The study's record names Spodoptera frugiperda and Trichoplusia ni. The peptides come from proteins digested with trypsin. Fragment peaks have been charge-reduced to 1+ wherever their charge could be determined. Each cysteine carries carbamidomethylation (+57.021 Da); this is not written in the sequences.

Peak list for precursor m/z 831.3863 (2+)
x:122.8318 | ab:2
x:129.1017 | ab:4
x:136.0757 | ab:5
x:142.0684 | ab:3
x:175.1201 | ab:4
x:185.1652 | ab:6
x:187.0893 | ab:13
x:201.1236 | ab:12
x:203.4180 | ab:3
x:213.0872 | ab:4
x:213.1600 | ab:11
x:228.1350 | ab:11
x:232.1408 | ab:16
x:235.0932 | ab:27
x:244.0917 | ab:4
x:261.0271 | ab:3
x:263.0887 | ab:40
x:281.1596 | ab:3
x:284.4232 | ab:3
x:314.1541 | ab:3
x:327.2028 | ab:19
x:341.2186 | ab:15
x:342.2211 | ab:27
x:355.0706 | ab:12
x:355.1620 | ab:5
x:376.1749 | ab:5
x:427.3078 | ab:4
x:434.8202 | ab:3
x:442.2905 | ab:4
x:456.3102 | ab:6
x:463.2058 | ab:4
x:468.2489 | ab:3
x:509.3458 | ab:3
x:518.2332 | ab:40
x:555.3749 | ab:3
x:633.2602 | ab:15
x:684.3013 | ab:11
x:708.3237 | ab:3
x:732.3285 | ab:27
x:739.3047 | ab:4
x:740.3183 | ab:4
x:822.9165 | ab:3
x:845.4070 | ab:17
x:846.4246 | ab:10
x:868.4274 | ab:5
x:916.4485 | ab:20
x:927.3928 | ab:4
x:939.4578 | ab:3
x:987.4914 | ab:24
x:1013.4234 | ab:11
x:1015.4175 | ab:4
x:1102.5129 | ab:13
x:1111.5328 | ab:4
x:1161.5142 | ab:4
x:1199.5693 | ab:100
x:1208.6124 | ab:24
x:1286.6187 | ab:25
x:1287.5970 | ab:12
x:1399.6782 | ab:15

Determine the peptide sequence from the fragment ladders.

At charge 2+, a precursor m/z of 831.3863 gives a neutral mass of 1660.758 Da.

y ladder, read from the C-terminal end, beginning with water plus a proton (19.018):
y1 175.1201: +156.1023 = R
y2 232.1408: +57.0207 = G
y(n) 518.2332: +286.0924 = residues left unassigned
y(n) 633.2602: +115.0270 = D
y(n) 732.3285: +99.0683 = V
y(n) 845.4070: +113.0785 = L/I
y(n) 916.4485: +71.0415 = A
y(n) 987.4914: +71.0429 = A
y(n) 1102.5129: +115.0215 = D
y(n) 1199.5693: +97.0564 = P
y(n) 1399.6782: +200.1089 = a gap that could be L/I + S, or T + V
Delta (MH+ - last y): 262.09 = a gap that could be D + F, or M + M

b ladder, starting at 1.007 for a proton, read from the N-terminus:
b2 263.0887: +262.0814 = a gap that could be D + F, or D + M(+15.99), or M + M
b3 376.1749: +113.0862 = L/I
b4 463.2058: +87.0309 = S

These steps get as far as [262.0814]LSPDAALVD[286.0924]GR, leaving the gaps open. L stands for leucine or isoleucine, which have the same mass.

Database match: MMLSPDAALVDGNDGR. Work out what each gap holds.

Gap 262.0814 -> MM (262.081)
Gap 286.0924 -> GND (286.091)
The whole peptide comes to 1660.755 Da, against 1660.758 measured.

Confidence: 0.99
Interpreted peaks: y_12 1199.5693, b_2 263.0887, y_5 518.2332, a_2 235.0932, y_7 732.3285, y_10 987.4914, y_9 916.4485, y_8 845.4070, y_2 232.1408, y_6 633.2602, y_14 1399.6782, y_11 1102.5129, internal LS 201.1236, internal LV 213.1600, internal LV-CO 185.1652, internal PDAA 355.1620, b_3 376.1749, internal PD 213.0872, y_1 175.1201, b_4 463.2058, internal PDAAL 468.2489